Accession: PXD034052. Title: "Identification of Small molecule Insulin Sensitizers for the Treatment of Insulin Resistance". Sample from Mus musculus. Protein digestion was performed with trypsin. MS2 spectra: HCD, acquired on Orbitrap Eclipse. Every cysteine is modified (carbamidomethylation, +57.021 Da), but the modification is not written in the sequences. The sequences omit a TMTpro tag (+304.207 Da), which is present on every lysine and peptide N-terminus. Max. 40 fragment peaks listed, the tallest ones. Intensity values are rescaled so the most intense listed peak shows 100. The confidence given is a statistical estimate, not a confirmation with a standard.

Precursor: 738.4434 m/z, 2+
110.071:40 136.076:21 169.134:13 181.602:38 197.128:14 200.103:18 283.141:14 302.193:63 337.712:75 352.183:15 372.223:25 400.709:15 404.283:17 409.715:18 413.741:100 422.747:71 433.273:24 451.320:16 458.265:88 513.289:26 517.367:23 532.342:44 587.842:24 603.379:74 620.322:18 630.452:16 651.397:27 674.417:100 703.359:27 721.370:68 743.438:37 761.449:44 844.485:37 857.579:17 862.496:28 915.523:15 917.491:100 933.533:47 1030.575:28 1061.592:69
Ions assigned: 433.273: b1, 532.342: b2, 603.379: b3, 674.417: b4, 761.449: b5, 862.496: b6, 933.533: b7, 1061.592: b8, 743.438: b5-H2O, 844.485: b6-H2O, 915.523: b7-H2O
Likeliest peptide: QVAASTAQLLVA 99%
Modifications: only the fixed ones; Formula: C59[13C]7H115N15[15N]2O20; Theoretical neutral mass: 1474.8680 Da; Termini: one end was not made by the enzyme